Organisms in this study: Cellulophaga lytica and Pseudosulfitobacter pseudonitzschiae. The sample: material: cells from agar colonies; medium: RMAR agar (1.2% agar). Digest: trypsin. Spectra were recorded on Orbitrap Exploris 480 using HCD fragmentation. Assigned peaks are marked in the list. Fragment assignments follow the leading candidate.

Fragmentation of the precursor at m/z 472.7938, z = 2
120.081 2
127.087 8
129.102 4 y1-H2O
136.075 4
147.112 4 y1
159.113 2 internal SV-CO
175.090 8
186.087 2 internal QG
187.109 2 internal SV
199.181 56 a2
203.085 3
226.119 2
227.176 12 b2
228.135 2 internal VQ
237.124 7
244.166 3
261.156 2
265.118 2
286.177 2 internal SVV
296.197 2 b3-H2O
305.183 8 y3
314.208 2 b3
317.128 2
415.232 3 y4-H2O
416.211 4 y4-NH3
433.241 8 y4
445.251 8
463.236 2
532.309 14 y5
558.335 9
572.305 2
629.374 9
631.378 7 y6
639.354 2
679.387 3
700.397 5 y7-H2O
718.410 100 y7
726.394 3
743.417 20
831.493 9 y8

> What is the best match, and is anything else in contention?
LISVVQGTK (99%)

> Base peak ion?
The signal at m/z 718.410 is annotated y7: the last 7 residues (SVVQGTK), charge 1+.

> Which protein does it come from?
DNA helicase RecQ (Celly_0030, F0RFC3, Cellulophaga lytica), residues 422 to 430.

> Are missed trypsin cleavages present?
Missed cleavages: none.